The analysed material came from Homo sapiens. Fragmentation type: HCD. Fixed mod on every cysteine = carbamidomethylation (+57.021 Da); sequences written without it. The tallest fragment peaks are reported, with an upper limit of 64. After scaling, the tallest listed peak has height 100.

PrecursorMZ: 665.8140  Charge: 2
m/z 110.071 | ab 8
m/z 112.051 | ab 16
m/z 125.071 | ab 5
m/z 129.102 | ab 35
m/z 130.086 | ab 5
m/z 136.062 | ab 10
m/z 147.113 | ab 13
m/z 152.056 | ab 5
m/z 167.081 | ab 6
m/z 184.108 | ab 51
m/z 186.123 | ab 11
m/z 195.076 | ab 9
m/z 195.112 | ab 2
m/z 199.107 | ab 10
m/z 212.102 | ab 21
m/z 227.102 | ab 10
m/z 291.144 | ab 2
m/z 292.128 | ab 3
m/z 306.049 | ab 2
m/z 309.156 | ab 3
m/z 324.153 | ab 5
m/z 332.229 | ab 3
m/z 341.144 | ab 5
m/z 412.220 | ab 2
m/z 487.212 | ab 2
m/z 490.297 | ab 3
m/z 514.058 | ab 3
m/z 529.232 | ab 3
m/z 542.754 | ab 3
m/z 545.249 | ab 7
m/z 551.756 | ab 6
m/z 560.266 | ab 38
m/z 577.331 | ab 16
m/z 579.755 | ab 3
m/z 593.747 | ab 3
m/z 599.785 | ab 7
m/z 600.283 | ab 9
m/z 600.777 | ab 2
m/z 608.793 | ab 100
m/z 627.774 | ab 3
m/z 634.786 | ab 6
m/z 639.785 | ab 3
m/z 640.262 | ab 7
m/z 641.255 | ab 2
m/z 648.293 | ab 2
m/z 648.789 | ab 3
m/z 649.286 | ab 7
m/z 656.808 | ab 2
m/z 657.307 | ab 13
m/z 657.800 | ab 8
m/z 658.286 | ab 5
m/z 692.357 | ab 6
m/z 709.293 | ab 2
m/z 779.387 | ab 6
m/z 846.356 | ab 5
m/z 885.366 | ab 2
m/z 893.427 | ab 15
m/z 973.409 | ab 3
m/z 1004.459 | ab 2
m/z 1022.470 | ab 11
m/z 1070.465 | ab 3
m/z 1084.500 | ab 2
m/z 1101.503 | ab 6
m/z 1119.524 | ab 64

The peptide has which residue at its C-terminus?
K, that is, lysine.

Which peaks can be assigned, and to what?
147.113 -> y1; 332.229 -> y3; 490.297 -> y5; 577.331 -> y6; 692.357 -> y7; 779.387 -> y8; 893.427 -> y9; 1022.470 -> y10; 1119.524 -> y11; 560.266 -> y11++; 608.793 -> y12++; 212.102 -> b2; 309.156 -> b3; 129.102 -> y1-H2O; 130.086 -> y1-NH3; 1004.459 -> y10-H2O; 551.756 -> y11-NH3++; 599.785 -> y12-H2O++; 600.283 -> y12-NH3++; 195.076 -> b2-NH3; 291.144 -> b3-H2O; 292.128 -> b3-NH3; 184.108 -> a2; 656.808 -> prec-H2O++; 657.307 -> prec-NH3++; 186.123 -> int(GK); 195.112 -> int(PP); 199.107 -> int(PE-CO); 227.102 -> int(PE); 324.153 -> int(PPE); 341.144 -> int(PEN)

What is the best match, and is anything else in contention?
#1 NPPENSDSGTGKK (high)

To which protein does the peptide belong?
Eukaryotic translation initiation factor 5 (EIF5, P55010), residues 144 to 156.

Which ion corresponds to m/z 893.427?
Identity of m/z 893.427: y9 - the last 9 residues (NSDSGTGKK), charge 1+.

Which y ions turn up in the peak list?
y1, y3, y5, y6, y7, y8, y9, y10, y11 and y12.

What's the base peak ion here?
That's y12++ at m/z 608.793, in other words the last 12 residues (PPENSDSGTGKK), charge 2+.